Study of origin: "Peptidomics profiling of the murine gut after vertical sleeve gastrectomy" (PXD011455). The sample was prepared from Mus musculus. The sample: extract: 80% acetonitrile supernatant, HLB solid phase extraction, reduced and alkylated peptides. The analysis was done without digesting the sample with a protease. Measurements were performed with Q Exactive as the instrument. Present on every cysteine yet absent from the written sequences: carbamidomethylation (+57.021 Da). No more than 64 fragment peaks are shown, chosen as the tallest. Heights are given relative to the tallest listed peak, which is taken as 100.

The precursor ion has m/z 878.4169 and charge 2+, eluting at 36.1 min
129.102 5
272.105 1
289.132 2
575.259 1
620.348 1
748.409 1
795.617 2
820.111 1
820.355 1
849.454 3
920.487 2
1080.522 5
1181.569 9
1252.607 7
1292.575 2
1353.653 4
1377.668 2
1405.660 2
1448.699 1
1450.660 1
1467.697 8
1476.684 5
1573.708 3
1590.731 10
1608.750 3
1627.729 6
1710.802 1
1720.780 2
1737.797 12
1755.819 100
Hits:
* KCNTATCATQRLANF (confidence 0.99)
Molecular formula: C71H118N24O24S2; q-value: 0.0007; Taxon: Mus musculus; Order not shown by the fragments: A13-N14
Peaks accounted for:
129.102 5 unassigned
272.105 1 b2-NH3
289.132 2 b2
575.259 1 b5
620.348 1 y5
748.409 1 y6
795.617 2 unassigned
820.111 1 unassigned
820.355 1 unassigned
849.454 3 y7
920.487 2 y8
1080.522 5 y9
1181.569 9 y10
1252.607 7 y11
1292.575 2 b11
1353.653 4 y12
1377.668 2 a12
1405.660 2 b12
1448.699 1 unassigned
1450.660 1 y13-NH3
1467.697 8 y13
1476.684 5 unassigned
1573.708 3 b14-NH3
1590.731 10 b14
1608.750 3 unassigned
1627.729 6 y14
1710.802 1 unassigned
1720.780 2 unassigned
1737.797 12 unassigned
1755.819 100 parent